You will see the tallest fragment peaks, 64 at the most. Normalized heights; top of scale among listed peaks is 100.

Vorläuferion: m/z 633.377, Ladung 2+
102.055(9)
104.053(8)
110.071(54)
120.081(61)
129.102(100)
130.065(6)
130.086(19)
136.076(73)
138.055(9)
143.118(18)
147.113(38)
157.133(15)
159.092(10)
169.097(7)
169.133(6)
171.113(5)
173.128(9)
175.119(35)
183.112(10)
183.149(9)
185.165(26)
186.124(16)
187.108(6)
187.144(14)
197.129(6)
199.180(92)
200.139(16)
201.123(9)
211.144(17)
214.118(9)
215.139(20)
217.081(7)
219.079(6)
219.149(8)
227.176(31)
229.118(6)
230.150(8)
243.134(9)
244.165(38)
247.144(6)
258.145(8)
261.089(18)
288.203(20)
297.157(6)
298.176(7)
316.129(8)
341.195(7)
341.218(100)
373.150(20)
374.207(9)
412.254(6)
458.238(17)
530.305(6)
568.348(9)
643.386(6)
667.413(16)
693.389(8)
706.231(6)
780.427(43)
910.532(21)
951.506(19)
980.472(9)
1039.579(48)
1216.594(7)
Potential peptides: {"IIEGSVVNIPPK": "high", "LIEGSVVNIPPK": "very low"}
Leucine and isoleucine cannot be told apart here.
PTMs: none
Elemental formula: C58H100N14O17
Calculated monoisotopic mass: 1264.7391 Da
Intensity explained: 41%
Cleavages seen: 7 of 11
Observed mass: 1264.739 Da
Order taken from the database: G4-V6, N8-I9
Fragment ions for the first candidate:
y1 147.11
y2 244.17
y3 341.22
y5 568.35
y6 667.41
y9 910.53
y10 1039.58
b2 227.18
y1-H2O 129.10
y1-NH3 130.09
a2 199.18
Imm-E 102.06

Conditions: Experimental condition: organism: microbial mat metagenome (Epsilon- and Gammaproteobacteria); material: filamentous microbial biofilm; setting: shallow-water marine gas vent, about 3 m depth; extract: total protein, Laemmli buffer and urea, in-gel trypsin digest; method: label-free nanoLC-MS/MS, C18, Q Exactive HF, data-dependent acquisition. Digestion was done with trypsin.